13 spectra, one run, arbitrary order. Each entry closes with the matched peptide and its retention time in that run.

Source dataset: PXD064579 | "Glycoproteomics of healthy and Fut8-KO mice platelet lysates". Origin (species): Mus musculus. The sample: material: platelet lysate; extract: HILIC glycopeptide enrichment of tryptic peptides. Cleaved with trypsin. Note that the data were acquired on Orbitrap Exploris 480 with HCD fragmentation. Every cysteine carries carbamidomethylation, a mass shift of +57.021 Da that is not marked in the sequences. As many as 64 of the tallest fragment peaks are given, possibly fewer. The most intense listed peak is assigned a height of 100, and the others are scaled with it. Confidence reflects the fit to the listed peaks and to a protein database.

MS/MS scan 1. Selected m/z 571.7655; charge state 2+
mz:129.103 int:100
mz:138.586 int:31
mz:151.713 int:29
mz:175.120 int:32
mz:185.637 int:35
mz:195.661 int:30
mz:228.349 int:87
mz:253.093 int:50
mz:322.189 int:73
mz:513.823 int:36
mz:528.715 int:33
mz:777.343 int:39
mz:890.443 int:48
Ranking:
#1 DHLENPDFR	confident
Fragment matches: 175.12 is y(1) | 253.09 is b(2) | 322.19 is y(2) | 890.44 is y(7)
tR = 35.8 min

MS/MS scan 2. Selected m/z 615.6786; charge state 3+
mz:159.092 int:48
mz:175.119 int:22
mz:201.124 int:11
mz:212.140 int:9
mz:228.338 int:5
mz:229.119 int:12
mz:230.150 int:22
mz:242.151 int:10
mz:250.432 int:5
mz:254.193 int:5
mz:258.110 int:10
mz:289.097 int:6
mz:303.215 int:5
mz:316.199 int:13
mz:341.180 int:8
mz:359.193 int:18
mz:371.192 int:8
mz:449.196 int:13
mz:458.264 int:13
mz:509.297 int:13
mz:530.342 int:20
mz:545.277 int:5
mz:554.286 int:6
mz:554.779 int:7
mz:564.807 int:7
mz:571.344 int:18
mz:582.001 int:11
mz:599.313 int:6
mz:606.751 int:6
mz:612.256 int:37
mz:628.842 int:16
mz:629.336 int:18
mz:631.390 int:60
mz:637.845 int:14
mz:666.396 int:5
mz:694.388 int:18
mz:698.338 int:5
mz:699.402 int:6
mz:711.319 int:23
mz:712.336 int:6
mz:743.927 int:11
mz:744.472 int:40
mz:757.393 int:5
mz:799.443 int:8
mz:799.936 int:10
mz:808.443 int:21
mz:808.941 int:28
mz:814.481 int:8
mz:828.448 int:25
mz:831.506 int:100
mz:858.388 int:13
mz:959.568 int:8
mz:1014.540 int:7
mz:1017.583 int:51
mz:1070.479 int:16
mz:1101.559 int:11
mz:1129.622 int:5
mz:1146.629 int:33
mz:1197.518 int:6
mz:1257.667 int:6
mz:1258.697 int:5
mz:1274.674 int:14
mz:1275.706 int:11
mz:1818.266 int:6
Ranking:
#1 TKEVIQEWSLTNIKR	confident
Fragment matches: 159.09 is imm. W | 175.12 is y(1) | 201.12 is int. SL | 212.14 is b(2)-H2O | 229.12 is int. EV | 230.15 is b(2) | 242.15 is int. IQ | 258.11 is int. QE | 303.22 is y(2) | 316.20 is y(5)++ | 341.18 is b(3)-H2O | 359.19 is b(3) | 371.19 is int. IQE | 458.26 is b(4) | 509.30 is y(8)++ | 530.34 is y(4) | 564.81 is y(9)-H2O++ | 571.34 is b(5) | 582.00 is y(14)+++ | 599.31 is b(10)-NH3++ | 628.84 is y(10)-H2O++ | 629.34 is y(10)-NH3++ | 631.39 is y(5) | 637.85 is y(10)++ | 694.39 is y(11)++ | 699.40 is b(6) | 743.93 is y(12)++ | 744.47 is y(6) | 799.44 is y(13)-H2O++ | 799.94 is y(13)-NH3++ | 808.44 is y(13)++ | 808.94 is y(13)++ isotope | 814.48 is y(7)-NH3 | 828.45 is b(7) | 831.51 is y(7) | 1014.54 is b(8) | 1017.58 is y(8) | 1101.56 is b(9) | 1146.63 is y(9) | 1257.67 is y(10)-NH3 | 1274.67 is y(10)
tR = 54.9 min

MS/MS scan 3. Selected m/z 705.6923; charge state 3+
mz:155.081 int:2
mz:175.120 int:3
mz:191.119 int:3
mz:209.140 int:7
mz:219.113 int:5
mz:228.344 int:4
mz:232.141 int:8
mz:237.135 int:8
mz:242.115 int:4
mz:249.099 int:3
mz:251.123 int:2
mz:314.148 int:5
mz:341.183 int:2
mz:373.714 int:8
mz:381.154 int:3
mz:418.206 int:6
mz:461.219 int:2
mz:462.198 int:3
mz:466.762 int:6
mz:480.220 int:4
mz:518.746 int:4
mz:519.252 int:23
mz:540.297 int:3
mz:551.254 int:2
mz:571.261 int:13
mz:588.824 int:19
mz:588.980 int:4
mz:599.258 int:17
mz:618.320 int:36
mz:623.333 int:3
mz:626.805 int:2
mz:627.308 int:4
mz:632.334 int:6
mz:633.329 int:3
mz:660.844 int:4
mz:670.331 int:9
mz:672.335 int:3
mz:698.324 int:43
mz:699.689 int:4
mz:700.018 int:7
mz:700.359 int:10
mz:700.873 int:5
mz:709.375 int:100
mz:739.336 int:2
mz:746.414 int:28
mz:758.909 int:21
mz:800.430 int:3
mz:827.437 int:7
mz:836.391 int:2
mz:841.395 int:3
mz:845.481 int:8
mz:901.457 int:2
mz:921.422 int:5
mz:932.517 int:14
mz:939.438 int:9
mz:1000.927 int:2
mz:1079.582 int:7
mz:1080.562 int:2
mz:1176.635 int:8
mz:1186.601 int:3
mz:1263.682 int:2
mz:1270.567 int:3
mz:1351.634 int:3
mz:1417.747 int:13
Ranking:
#1 FADQHVPGSPFSVKVTGEGR	confident
Fragment matches: 155.08 is int. PG | 175.12 is y(1) | 191.12 is a(2) | 209.14 is int. HV-CO | 219.11 is b(2) | 232.14 is y(2) | 237.14 is int. HV | 242.12 is int. PGS | 251.12 is y(5)-H2O++ | 341.18 is int. VPGS | 373.71 is y(7)++ | 381.15 is int. DQH | 418.21 is y(4) | 461.22 is b(9)-H2O++ | 462.20 is b(4) | 466.76 is y(9)++ | 480.22 is int. DQHV | 518.75 is b(10)++ | 519.25 is y(5) | 540.30 is y(10)++ | 571.26 is a(5) | 588.82 is y(11)++ | 599.26 is b(5) | 618.32 is y(6) | 623.33 is y(12)-H2O++ | 632.33 is y(12)++ | 660.84 is y(13)++ | 670.33 is a(6) | 698.32 is b(6) | 699.69 is prec-H2O+++ | 700.02 is prec-NH3+++ | 700.36 is y(14)-H2O++ | 709.38 is y(14)++ | 746.41 is y(7) | 758.91 is y(15)++ | 827.44 is y(16)++ | 845.48 is y(8) | 921.42 is b(9)-H2O | 932.52 is y(9) | 939.44 is b(9) | 1079.58 is y(10) | 1176.64 is y(11) | 1263.68 is y(12) | 1270.57 is b(12) | 1351.63 is b(13)-H2O | 1417.75 is y(14)
tR = 52.1 min

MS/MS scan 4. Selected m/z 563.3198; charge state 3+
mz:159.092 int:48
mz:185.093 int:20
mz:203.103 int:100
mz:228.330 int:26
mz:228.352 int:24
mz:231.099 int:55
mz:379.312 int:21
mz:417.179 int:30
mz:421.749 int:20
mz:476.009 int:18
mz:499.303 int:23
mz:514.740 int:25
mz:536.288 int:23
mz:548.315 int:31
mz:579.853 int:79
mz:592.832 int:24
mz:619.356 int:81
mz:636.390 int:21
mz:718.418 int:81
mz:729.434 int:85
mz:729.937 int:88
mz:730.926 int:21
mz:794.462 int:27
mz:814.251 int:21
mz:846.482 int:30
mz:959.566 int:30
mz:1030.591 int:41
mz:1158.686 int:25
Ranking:
#1 TEWIKAIQVASRTGK	confident
Fragment matches: 159.09 is imm. W | 203.10 is a(2) | 231.10 is b(2) | 417.18 is b(3) | 421.75 is b(7)++ | 499.30 is int. WIKA | 548.32 is y(5) | 579.85 is y(11)++ | 619.36 is y(6) | 636.39 is y(12)++ | 718.42 is y(7) | 729.43 is y(13)++ | 729.94 is y(13)++ isotope | 846.48 is y(8) | 959.57 is y(9) | 1030.59 is y(10) | 1158.69 is y(11)
tR = 54.1 min

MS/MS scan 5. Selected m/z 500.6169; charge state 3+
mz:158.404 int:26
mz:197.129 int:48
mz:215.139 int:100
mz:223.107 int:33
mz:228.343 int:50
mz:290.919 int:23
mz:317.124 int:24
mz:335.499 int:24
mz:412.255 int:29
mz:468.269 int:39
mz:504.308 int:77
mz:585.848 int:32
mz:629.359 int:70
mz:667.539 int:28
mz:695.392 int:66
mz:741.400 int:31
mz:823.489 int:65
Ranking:
#1 EISYAIKNIHGVR	confident
Fragment matches: 215.14 is a(2) | 412.26 is y(7)++ | 468.27 is y(4) | 504.31 is y(9)++ | 585.85 is y(10)++ | 629.36 is y(11)++ | 695.39 is y(6) | 823.49 is y(7)
tR = 44.1 min

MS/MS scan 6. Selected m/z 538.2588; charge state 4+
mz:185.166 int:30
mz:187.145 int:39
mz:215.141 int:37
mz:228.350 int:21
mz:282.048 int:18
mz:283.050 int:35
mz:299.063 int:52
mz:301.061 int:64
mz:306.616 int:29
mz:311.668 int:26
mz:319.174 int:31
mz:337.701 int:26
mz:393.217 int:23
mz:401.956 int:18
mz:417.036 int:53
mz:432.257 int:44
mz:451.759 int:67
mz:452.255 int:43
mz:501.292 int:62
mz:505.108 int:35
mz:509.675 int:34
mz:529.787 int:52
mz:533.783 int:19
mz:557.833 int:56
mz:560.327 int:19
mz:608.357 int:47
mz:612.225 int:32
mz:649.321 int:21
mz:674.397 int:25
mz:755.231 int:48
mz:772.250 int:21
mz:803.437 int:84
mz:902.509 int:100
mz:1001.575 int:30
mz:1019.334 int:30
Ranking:
#1 QEHCGCYTLVVENKLGSR	confident
Fragment matches: 187.15 is int. TL-CO | 215.14 is int. TL | 306.62 is b(5)++ | 319.17 is y(3) | 337.70 is y(6)++ | 393.22 is y(7)-H2O++ | 432.26 is y(4) | 451.76 is y(8)++ | 501.29 is y(9)++ | 509.68 is b(8)-H2O++ | 557.83 is y(10)++ | 608.36 is y(11)++ | 612.23 is b(5) | 674.40 is y(6) | 755.23 is b(6)-NH3 | 772.25 is b(6) | 803.44 is y(7) | 902.51 is y(8) | 1001.58 is y(9) | 1019.33 is b(8)-NH3
tR = 47.1 min

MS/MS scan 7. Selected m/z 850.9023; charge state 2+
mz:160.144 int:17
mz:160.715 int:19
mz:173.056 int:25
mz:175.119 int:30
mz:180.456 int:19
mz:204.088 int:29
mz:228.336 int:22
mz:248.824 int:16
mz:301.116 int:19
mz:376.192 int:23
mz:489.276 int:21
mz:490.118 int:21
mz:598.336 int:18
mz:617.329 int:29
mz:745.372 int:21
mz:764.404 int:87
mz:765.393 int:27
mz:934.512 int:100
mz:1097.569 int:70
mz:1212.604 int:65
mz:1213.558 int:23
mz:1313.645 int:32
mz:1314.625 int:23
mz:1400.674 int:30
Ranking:
#1 GDQSTDYGIFQINSR	fairly confident
Fragment matches: 173.06 is b(2) | 175.12 is y(1) | 301.12 is b(3) | 376.19 is y(3) | 489.28 is y(4) | 617.33 is y(5) | 764.40 is y(6) | 934.51 is y(8) | 1097.57 is y(9) | 1212.60 is y(10) | 1313.65 is y(11) | 1400.67 is y(12)
tR = 62.7 min

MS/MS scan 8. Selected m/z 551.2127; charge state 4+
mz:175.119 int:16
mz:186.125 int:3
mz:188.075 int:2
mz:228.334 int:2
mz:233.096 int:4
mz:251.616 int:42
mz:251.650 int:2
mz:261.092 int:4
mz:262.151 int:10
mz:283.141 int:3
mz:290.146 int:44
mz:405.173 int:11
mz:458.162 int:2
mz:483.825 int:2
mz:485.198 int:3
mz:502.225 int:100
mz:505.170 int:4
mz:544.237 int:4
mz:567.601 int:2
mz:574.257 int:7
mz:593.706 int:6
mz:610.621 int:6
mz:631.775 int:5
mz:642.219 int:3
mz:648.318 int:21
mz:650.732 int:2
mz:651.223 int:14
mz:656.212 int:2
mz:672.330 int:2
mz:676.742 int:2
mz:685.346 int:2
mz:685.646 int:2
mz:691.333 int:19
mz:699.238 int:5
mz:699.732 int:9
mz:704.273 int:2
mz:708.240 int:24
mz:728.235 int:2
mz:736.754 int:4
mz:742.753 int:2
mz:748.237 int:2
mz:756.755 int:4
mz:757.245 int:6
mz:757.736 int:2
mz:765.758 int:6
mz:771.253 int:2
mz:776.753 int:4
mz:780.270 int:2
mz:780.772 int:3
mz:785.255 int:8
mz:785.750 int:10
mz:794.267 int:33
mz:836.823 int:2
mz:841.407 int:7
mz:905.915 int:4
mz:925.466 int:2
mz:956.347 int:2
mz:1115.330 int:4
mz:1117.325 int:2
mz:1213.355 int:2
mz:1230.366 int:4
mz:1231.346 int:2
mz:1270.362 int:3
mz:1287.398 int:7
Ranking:
#1 DGKGDACDHDDDNDGIPDDR	confident
Fragment matches: 175.12 is y(1) | 186.13 is int. GK | 251.62 is y(4)++ | 283.14 is b(3)-H2O | 290.15 is y(2) | 405.17 is y(3) | 485.20 is y(4)-NH3 | 502.23 is y(4) | 544.24 is b(6) | 593.71 is b(11)++ | 642.22 is b(12)-H2O++ | 651.22 is b(12)++ | 672.33 is y(6) | 699.24 is b(13)-H2O++ | 699.73 is b(13)-NH3++ | 704.27 is b(7) | 708.24 is b(13)++ | 756.76 is b(14)-H2O++ | 757.25 is b(14)-NH3++ | 765.76 is b(14)++ | 785.26 is b(15)-H2O++ | 785.75 is b(15)-NH3++ | 794.27 is b(15)++ | 956.35 is b(9)
tR = 27.7 min

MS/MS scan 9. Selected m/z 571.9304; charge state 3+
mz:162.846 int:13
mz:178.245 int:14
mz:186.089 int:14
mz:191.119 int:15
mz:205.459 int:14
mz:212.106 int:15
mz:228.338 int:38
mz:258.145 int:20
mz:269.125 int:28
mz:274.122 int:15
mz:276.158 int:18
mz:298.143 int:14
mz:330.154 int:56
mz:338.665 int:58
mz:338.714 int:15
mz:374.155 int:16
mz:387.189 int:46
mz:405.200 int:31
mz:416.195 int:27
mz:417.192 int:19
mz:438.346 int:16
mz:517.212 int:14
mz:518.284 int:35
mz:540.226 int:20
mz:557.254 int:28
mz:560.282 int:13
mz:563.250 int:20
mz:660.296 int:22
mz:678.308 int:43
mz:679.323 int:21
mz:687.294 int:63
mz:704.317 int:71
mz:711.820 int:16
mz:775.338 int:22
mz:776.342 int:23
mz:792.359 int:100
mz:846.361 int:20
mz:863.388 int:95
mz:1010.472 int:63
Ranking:
#1 CKPNGFFANCIEEK	confident
Fragment matches: 186.09 is int. AN | 258.15 is y(2)-H2O | 269.13 is int. PNG | 274.12 is int. CI | 276.16 is y(2) | 387.19 is y(3)-H2O | 405.20 is y(3) | 416.20 is int. PNGF | 417.19 is b(7)-H2O++ | 517.21 is int. NCIE | 518.28 is y(4) | 540.23 is b(5)-NH3 | 557.25 is b(5) | 660.30 is y(5)-H2O | 678.31 is y(5) | 687.29 is b(6)-NH3 | 704.32 is b(6) | 775.34 is y(6)-NH3 | 792.36 is y(6) | 846.36 is y(7)-NH3 | 863.39 is y(7) | 1010.47 is y(8)
tR = 49.7 min

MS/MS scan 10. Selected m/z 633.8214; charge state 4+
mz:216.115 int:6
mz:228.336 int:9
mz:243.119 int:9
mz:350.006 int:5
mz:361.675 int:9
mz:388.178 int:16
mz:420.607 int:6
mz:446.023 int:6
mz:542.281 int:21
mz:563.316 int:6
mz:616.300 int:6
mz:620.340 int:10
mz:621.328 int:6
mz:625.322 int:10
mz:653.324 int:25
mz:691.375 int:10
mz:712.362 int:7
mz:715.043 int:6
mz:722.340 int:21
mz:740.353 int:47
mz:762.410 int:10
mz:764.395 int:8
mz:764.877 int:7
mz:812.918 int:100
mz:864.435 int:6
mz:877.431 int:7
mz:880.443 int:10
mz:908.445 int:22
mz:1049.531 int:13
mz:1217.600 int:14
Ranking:
#1 RCAPPASPAPPVNPATADAAGSGSGKK	confident
Fragment matches: 243.12 is b(4)++ | 361.68 is b(7)-H2O++ | 388.18 is b(3) | 542.28 is y(18)+++ | 563.32 is y(6) | 620.34 is y(7) | 625.32 is a(6) | 653.32 is b(6) | 691.38 is y(8) | 712.36 is a(7) | 722.34 is b(7)-H2O | 740.35 is b(7) | 762.41 is y(9) | 764.40 is y(17)++ | 812.92 is y(18)++ | 877.43 is y(10) | 880.44 is a(9) | 908.45 is b(9) | 1049.53 is y(12) | 1217.60 is y(14)
tR = 37.9 min

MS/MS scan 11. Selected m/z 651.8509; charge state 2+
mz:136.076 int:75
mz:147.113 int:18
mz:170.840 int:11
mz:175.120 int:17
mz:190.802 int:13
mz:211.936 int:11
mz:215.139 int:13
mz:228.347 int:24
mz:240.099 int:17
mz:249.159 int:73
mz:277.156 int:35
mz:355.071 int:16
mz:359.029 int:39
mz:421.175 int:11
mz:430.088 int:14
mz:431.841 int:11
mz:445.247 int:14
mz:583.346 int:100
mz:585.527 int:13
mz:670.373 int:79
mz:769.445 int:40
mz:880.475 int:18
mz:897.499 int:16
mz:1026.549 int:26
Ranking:
#1 LYEQVSPPEIK	confident
Fragment matches: 136.08 is imm. Y | 147.11 is y(1) | 249.16 is a(2) | 277.16 is b(2) | 421.18 is int. YEQ | 583.35 is y(5) | 670.37 is y(6) | 769.45 is y(7) | 880.48 is y(8)-NH3 | 897.50 is y(8) | 1026.55 is y(9)
tR = 52.1 min

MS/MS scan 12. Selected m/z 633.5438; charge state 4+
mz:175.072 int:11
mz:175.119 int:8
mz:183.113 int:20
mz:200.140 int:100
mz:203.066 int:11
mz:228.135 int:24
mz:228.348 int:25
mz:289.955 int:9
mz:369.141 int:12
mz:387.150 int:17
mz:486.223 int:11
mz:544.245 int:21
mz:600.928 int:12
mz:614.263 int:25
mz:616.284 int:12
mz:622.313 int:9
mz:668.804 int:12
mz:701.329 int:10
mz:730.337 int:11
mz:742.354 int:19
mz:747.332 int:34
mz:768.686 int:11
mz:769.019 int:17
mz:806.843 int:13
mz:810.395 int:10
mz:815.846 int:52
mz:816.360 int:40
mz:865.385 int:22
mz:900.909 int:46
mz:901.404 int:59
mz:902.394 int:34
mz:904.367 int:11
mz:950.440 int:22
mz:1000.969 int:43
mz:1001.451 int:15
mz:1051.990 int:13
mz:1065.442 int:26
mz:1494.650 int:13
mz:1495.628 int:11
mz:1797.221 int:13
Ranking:
#1 NLDSTTVAVHGEEIYCKSCYGK	confident
Fragment matches: 175.07 is int. DS-CO | 200.14 is a(2) | 203.07 is int. DS | 228.14 is b(2) | 544.25 is y(13)+++ | 600.93 is y(15)+++ | 614.26 is y(5) | 668.80 is b(13)-NH3++ | 701.33 is y(18)+++ | 730.34 is y(19)+++ | 742.35 is y(6) | 747.33 is y(12)++ | 768.69 is y(20)+++ | 769.02 is y(20)+++ isotope | 806.84 is y(13)-H2O++ | 815.85 is y(13)++ | 865.39 is y(14)++ | 900.91 is y(15)++ | 901.40 is y(15)++ isotope | 902.39 is y(7) | 950.44 is y(16)++ | 1000.97 is y(17)++ | 1065.44 is y(8)
tR = 49.5 min

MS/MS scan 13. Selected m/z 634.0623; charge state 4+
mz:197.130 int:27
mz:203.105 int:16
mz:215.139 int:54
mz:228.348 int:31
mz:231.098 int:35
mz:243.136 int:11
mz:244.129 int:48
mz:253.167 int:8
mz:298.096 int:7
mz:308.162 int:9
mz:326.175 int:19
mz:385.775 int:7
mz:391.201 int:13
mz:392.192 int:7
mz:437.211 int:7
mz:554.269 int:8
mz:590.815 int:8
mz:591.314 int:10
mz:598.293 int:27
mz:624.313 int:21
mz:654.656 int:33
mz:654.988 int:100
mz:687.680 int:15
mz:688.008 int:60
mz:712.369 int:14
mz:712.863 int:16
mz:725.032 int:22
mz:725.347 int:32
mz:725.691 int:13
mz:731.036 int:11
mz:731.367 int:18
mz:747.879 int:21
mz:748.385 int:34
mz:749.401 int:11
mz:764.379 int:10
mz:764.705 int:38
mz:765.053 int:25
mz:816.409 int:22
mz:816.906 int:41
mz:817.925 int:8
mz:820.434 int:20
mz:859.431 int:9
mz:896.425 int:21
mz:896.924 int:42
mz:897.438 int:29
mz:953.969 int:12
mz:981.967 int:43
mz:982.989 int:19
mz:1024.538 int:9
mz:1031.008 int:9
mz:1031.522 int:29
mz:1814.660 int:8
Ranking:
#1 EITEVGLCHAQDRGFPVSFQSR	confident
Fragment matches: 215.14 is a(2) | 243.14 is b(2) | 326.18 is b(3)-H2O | 590.82 is y(10)++ | 591.31 is y(10)++ isotope | 624.31 is y(5) | 654.66 is y(17)+++ | 687.68 is y(18)+++ | 712.37 is y(12)++ | 747.88 is y(13)++ | 748.39 is y(13)++ isotope | 764.38 is y(20)+++ | 816.41 is y(14)++ | 816.91 is y(14)++ isotope | 820.43 is y(7) | 896.43 is y(15)++ | 896.92 is b(16)-H2O++ | 897.44 is b(16)-NH3++ | 1024.54 is y(9) | 1031.01 is y(18)++
tR = 59.6 min